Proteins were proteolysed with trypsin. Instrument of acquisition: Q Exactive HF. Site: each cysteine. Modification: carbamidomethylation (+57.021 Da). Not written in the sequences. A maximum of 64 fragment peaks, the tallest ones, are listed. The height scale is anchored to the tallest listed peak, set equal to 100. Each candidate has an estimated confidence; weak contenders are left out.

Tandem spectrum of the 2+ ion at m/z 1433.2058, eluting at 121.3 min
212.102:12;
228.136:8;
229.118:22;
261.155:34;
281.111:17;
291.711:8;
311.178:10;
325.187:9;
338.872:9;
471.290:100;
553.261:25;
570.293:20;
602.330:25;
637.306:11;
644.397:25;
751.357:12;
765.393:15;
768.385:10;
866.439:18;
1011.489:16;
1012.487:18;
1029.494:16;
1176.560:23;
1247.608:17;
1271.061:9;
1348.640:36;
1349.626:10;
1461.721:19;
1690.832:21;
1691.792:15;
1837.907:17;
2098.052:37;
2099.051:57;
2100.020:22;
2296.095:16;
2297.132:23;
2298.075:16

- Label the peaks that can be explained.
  [(212.102, "NP internal"), (229.118, "b2"), (261.155, "y2"), (325.187, "PIN internal"), (471.290, "y4"), (553.261, "b5-NH3"), (570.293, "b5"), (602.330, "y5"), (751.357, "b7-NH3"), (765.393, "y6"), (768.385, "b7"), (866.439, "y7"), (1011.489, "b9-NH3"), (1012.487, "y8-NH3"), (1029.494, "y8"), (1176.560, "y9"), (1247.608, "y10"), (1348.640, "y11"), (1461.721, "y12"), (1690.832, "y14"), (1837.907, "y15"), (2098.052, "y17"), (2099.051, "y17 M+1"), (2296.095, "y19")]

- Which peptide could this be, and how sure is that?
  VELNNPTPYFTQLTAFYTYMPINK - firm